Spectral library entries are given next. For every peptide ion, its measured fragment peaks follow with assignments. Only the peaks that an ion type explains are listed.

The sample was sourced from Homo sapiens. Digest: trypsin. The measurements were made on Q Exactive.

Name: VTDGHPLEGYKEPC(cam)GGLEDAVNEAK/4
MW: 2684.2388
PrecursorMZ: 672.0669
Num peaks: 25
218.1501 28 y2
310.1146 58 DGH internal
411.1623 90 TDGH internal
444.2073 35 y4-17
461.2358 150 y4
482.2355 56 a5
510.2297 89 b5
560.3062 138 y5
607.2794 36 b6
631.3419 194 y6
680.3149 200 y13^2+
688.3675 45 PLEGYK internal
720.3635 53 b7
746.3683 403 y7
849.3870 306 b16^2+
857.3994 539 y8-18
875.4100 395 y8
906.4315 88 b9
1045.5144 111 y10
1069.4954 173 b10
1079.5117 118 y20-18^2+
1088.5146 871 y20^2+
1102.5414 372 y11
1262.5657 144 y12
1359.6215 999 y13
How sure: very high, 99%

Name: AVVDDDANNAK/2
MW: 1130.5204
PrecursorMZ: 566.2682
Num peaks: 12
143.1181 76 a2
171.1131 60 b2
300.1305 107 ANN internal
332.1919 16 y3
429.2054 15 y4-17
446.2373 58 y4
517.2719 101 y5
632.3038 71 y6
747.3281 336 y7
862.3547 999 y8
943.4074 101 y9-18
961.4216 737 y9
How sure: very high, 99%